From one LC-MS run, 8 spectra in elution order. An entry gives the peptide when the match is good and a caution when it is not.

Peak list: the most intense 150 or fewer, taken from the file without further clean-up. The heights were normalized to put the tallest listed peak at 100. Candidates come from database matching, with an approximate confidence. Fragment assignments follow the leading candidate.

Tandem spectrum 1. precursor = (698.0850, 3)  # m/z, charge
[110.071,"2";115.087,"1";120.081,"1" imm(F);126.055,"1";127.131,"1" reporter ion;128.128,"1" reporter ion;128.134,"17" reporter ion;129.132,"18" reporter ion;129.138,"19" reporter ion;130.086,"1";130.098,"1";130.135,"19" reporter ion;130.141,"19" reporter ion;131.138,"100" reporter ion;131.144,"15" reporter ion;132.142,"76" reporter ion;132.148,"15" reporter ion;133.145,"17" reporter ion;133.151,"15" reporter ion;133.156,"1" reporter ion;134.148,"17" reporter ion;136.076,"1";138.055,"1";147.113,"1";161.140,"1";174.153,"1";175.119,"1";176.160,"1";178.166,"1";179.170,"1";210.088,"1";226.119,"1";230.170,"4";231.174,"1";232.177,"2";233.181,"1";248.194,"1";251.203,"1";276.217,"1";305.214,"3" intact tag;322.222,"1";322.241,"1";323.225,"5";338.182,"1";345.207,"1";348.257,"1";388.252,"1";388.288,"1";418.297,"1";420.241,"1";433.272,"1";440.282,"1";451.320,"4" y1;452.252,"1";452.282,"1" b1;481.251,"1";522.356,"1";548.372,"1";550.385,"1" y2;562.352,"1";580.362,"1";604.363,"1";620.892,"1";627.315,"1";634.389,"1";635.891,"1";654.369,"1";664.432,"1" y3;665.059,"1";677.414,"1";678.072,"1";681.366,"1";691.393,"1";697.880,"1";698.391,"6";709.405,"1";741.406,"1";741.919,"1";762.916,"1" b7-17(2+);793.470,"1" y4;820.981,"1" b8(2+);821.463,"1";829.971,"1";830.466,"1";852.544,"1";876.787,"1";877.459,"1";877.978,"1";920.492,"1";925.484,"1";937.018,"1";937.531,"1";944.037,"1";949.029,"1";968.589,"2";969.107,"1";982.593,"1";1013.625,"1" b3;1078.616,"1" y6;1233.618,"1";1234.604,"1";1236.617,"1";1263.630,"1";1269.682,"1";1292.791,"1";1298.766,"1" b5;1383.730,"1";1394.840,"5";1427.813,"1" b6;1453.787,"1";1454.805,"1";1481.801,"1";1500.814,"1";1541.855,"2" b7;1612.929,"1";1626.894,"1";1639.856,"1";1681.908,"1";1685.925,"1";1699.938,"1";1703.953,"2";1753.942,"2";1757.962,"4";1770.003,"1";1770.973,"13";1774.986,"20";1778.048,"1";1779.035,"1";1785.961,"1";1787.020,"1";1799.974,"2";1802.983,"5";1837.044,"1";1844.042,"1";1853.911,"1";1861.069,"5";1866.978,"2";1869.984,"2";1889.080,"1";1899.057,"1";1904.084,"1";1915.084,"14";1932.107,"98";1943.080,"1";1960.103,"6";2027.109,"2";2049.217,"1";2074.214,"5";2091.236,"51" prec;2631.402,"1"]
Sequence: (tmtpro)-FK(tmtpro)EREENVK(tmtpro) isolated at M+1 - 65%; alternatively something else - 35%

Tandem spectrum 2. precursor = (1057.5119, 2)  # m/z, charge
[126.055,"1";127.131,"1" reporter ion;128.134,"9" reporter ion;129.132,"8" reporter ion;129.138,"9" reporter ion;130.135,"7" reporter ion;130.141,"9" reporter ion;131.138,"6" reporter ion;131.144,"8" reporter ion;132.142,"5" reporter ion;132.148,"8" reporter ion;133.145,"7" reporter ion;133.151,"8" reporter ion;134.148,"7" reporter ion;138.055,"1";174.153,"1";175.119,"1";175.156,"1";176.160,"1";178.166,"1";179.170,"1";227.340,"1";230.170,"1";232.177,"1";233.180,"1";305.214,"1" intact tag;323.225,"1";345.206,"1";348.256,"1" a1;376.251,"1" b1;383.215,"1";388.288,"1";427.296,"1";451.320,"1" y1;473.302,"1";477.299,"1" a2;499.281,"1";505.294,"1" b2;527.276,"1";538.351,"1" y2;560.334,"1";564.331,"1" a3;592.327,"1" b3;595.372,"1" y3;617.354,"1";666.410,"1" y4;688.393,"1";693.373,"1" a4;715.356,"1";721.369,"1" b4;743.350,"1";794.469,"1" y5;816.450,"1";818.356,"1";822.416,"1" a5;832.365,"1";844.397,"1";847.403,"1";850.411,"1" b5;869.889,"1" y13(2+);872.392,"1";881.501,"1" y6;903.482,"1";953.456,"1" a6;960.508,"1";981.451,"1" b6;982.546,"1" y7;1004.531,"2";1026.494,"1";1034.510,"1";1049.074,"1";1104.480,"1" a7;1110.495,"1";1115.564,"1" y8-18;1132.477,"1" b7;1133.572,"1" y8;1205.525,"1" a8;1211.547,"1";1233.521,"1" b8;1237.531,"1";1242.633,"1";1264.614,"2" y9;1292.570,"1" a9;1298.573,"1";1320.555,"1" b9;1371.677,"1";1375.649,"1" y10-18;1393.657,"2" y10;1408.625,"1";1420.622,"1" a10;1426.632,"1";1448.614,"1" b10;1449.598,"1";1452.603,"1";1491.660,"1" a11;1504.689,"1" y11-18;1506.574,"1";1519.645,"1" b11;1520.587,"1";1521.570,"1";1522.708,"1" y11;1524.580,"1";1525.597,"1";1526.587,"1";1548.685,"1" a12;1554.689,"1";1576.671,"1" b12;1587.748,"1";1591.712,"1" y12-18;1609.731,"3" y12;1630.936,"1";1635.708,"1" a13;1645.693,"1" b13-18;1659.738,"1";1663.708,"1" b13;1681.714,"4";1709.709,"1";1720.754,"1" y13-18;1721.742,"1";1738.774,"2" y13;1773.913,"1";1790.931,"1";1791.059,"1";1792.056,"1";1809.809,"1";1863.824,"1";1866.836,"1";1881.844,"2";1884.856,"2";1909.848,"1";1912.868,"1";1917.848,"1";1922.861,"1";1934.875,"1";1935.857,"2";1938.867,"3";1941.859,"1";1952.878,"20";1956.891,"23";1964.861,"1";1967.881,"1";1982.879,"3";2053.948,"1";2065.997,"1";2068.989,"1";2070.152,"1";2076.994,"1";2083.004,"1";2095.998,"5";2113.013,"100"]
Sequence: (tmtpro)-AESEEMETSQAGSK(tmtpro) and a sodium ion in place of a proton (+21.982 Da), position not fixed by the fragments - 40%; alternatively something else - 60%

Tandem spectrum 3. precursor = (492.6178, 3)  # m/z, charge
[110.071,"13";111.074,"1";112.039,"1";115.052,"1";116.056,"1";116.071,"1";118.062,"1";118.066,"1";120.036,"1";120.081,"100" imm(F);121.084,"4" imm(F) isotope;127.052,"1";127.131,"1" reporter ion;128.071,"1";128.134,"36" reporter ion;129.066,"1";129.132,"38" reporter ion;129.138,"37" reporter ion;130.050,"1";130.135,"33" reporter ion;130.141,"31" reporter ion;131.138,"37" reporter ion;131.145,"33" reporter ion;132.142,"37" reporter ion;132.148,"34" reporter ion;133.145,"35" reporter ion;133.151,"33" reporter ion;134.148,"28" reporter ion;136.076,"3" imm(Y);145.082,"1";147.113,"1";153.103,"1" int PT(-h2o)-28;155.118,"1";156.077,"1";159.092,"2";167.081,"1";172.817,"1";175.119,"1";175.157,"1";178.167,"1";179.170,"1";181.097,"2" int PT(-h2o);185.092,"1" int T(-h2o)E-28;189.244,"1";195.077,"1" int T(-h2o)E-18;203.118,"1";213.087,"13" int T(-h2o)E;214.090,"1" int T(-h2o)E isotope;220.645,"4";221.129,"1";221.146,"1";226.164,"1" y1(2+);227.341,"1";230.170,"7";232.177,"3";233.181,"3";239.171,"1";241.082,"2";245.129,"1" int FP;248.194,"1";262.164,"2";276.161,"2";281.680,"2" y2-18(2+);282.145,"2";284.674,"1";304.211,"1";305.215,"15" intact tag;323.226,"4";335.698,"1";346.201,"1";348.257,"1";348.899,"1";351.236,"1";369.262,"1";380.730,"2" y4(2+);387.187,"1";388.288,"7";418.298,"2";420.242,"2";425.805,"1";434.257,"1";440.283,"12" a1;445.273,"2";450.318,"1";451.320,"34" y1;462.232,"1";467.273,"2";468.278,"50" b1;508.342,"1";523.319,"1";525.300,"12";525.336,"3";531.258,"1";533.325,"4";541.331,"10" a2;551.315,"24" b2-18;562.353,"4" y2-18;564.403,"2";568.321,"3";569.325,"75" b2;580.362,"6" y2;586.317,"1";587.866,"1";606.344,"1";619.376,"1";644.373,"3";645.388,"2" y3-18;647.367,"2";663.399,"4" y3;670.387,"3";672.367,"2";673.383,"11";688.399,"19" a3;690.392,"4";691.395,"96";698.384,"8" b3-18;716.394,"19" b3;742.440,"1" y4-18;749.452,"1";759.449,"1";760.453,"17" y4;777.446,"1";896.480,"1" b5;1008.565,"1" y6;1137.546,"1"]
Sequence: (tmtpro)-YTFPT(-h2o)EK(tmtpro) - 85%; alternatively something else - 15%
Intensity explained: 78%

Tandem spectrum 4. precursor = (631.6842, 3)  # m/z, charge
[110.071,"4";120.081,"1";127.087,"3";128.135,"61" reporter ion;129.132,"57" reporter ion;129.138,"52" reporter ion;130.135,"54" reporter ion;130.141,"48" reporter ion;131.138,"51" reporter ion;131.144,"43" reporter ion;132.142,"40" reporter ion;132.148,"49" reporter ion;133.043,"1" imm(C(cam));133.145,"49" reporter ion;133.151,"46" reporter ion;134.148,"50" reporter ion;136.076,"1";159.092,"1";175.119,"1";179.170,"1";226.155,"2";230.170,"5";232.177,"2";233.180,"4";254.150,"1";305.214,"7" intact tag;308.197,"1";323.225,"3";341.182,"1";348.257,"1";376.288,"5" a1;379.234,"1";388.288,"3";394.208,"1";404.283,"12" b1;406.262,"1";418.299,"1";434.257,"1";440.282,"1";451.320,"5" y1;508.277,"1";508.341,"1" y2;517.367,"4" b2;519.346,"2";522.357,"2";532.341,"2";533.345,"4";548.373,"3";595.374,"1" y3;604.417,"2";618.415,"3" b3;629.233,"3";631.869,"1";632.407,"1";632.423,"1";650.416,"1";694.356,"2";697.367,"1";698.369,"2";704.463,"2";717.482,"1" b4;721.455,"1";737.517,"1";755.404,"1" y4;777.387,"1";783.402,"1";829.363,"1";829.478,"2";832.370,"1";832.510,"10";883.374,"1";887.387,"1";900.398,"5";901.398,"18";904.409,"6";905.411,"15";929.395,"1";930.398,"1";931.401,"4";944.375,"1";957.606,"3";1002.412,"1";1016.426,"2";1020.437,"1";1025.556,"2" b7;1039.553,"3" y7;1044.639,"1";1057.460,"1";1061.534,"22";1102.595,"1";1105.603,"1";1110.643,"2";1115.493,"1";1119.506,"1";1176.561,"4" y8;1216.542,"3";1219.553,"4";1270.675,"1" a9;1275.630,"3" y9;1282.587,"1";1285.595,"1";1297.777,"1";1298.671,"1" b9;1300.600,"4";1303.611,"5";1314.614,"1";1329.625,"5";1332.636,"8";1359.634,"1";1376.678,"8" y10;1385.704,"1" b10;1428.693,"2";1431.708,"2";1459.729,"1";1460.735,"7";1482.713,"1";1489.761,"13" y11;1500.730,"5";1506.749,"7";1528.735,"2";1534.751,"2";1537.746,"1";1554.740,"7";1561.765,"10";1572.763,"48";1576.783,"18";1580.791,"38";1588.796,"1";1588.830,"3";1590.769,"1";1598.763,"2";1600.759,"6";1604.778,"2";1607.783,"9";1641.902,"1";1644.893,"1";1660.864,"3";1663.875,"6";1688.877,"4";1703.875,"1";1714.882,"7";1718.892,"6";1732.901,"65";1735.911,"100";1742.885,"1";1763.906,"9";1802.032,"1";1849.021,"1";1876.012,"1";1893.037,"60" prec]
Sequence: (tmtpro)-VITVDGNIC(cam)SGK(tmtpro) with a sodium ion in place of a proton (+21.982 Da) (unlocalised) - 40%; alternatively something else - 60%

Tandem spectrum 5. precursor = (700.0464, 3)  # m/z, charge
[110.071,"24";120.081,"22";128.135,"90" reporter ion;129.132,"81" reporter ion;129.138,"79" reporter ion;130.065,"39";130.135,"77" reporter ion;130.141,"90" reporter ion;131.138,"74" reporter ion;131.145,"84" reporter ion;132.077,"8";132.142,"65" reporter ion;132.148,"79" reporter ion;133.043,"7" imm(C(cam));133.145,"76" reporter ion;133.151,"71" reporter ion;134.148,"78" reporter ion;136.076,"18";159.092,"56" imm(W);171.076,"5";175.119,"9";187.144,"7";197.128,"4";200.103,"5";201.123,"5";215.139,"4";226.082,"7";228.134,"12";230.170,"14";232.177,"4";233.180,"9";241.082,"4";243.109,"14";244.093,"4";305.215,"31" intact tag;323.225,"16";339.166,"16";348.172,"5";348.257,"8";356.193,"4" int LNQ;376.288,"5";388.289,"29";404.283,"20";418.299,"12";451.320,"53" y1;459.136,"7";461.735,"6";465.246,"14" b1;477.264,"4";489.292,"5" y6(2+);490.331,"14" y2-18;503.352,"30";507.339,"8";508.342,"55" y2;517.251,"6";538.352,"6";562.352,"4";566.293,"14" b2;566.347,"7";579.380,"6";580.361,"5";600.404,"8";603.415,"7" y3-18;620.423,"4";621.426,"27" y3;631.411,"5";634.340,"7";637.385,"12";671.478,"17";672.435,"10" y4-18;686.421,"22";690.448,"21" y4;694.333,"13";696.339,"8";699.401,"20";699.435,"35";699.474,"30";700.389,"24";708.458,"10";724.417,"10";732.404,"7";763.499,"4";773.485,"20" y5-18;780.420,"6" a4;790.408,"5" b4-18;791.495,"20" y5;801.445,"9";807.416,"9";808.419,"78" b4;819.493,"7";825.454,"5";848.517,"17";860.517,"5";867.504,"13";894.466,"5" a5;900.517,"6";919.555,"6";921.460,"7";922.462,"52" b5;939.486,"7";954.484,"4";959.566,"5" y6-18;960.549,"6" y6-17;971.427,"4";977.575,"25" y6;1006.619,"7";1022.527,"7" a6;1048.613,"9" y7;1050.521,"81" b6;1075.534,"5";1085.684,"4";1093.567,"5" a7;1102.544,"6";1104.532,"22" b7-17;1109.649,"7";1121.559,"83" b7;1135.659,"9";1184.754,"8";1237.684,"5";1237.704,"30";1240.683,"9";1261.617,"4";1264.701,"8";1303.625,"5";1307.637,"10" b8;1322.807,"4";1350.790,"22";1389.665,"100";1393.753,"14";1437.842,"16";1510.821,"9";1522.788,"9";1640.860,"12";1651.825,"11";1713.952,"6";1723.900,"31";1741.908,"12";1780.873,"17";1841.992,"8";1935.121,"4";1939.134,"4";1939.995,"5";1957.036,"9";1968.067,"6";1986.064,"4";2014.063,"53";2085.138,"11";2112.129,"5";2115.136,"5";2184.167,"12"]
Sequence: (tmtpro)-C(cam)TELNQAWTS(-h2o)LGK(tmtpro) - 65%; alternatively (tmtpro)-C(cam)TELNQAWT(-h2o)SLGK(tmtpro) - 25%

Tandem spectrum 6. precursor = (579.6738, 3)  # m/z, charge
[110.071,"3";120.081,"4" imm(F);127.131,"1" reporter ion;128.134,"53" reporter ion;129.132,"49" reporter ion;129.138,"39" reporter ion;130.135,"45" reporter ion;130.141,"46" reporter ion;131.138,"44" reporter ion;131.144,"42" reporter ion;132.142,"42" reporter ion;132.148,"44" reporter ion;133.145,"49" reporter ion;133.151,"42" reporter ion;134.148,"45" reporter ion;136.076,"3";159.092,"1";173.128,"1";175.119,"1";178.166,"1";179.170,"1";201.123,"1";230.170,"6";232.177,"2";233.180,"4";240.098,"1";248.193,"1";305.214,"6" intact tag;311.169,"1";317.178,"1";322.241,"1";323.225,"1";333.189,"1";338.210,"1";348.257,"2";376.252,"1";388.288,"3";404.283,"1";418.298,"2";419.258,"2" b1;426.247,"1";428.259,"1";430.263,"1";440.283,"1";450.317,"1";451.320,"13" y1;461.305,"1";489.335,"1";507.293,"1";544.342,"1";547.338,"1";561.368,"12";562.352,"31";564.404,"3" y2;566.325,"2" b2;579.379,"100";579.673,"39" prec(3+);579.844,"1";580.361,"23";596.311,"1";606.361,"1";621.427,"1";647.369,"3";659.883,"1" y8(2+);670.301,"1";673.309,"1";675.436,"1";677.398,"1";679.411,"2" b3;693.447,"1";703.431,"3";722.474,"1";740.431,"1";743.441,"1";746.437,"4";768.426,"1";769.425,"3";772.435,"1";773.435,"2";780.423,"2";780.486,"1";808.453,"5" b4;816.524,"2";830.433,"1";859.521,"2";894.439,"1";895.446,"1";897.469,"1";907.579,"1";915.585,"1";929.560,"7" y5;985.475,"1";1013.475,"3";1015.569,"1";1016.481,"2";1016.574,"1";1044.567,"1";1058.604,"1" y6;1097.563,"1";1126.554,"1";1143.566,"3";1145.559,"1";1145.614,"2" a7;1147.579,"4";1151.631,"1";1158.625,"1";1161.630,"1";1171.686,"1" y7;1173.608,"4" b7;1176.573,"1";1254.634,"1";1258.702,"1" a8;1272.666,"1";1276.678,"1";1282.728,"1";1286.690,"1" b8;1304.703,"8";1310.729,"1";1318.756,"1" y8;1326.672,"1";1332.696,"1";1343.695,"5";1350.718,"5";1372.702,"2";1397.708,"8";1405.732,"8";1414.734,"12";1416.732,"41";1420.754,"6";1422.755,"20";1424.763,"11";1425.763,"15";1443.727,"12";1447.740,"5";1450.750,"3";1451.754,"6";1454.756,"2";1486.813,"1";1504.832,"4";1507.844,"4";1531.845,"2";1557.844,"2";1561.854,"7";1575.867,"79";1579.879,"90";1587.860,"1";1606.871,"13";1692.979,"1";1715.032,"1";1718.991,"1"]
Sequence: (tmtpro)-NFLELTELK(tmtpro) with a sodium ion in place of a proton (+21.982 Da); the site is not settled - 40%; alternatively something else - 60%

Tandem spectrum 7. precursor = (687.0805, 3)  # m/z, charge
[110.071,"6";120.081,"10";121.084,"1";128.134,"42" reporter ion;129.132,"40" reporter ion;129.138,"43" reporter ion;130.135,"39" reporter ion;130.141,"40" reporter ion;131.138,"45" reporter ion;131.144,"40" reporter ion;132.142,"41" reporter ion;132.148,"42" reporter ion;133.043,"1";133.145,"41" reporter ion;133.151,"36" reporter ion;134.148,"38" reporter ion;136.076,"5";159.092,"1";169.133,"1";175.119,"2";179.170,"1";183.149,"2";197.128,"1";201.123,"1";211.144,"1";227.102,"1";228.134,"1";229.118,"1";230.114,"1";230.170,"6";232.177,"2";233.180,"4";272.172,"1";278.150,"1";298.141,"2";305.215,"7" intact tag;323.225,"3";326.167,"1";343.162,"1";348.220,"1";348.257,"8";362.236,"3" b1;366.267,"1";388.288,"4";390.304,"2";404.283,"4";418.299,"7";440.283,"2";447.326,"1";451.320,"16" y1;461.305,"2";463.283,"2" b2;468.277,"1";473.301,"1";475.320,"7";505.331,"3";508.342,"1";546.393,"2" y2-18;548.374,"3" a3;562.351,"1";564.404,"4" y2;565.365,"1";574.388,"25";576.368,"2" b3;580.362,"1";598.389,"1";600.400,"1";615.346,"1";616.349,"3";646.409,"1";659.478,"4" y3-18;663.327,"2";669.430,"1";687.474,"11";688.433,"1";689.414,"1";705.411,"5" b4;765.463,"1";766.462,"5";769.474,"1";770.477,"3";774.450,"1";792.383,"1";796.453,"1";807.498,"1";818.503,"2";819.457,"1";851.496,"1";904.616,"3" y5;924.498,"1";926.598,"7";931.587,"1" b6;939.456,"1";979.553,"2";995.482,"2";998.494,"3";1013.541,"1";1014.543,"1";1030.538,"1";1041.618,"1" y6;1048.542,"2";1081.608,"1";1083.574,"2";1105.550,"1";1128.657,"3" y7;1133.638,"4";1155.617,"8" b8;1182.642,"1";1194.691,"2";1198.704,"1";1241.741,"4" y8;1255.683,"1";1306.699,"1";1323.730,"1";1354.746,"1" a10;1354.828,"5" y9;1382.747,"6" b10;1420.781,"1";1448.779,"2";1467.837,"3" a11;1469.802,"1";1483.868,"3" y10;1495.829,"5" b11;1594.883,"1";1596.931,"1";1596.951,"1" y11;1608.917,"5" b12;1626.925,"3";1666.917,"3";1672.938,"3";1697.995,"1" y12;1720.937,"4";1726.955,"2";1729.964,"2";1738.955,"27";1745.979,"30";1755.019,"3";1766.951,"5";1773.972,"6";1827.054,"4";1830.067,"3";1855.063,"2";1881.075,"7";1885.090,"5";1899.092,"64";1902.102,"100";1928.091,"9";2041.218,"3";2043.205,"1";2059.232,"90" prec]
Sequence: (tmtpro)-GTIEILSDVQLIK(tmtpro) and a sodium ion in place of a proton (+21.982 Da), position not fixed by the fragments - 40%; alternatively something else - 60%

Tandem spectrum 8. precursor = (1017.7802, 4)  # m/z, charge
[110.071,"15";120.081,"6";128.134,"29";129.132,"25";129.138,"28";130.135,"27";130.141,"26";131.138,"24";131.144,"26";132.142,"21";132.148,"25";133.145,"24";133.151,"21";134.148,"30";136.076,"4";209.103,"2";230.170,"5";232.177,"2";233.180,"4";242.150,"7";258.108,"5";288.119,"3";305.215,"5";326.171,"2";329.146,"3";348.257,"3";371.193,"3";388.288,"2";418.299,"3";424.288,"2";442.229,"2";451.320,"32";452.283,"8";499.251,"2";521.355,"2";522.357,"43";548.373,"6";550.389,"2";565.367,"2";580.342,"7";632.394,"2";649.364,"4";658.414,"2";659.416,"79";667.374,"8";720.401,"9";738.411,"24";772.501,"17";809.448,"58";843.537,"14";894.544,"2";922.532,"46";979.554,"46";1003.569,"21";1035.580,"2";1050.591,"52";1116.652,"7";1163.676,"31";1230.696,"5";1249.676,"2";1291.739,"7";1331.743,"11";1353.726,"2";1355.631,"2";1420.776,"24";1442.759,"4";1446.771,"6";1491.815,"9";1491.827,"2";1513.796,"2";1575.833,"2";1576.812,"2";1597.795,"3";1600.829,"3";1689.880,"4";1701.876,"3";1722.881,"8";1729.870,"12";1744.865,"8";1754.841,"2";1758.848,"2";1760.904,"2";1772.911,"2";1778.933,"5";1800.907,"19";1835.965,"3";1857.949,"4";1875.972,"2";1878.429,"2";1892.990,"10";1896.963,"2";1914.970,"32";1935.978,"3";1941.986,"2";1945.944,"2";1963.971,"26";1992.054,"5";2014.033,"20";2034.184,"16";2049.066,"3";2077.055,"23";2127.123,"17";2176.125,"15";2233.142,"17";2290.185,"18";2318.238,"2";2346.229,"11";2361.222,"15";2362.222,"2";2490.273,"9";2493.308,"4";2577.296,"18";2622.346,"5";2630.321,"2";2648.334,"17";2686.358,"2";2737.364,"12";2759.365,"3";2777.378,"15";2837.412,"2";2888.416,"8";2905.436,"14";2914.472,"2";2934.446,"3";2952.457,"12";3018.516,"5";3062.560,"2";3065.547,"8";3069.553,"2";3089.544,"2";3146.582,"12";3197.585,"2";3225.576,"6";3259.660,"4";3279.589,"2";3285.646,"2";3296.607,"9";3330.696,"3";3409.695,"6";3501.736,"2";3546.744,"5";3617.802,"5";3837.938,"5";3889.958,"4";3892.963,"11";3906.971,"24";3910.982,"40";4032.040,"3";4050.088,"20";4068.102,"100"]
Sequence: no confident match

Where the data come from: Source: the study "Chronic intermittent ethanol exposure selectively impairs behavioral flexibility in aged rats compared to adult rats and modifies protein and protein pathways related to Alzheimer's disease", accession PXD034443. The sample material stems from Rattus norvegicus. Experimental condition: material: hippocampus; time: aged (70 weeks old at start); tmt mix: ethanol gavage and water gavage rats; fraction: 9. Digest: trypsin. Tandem mass spectra were obtained on Q Exactive HF.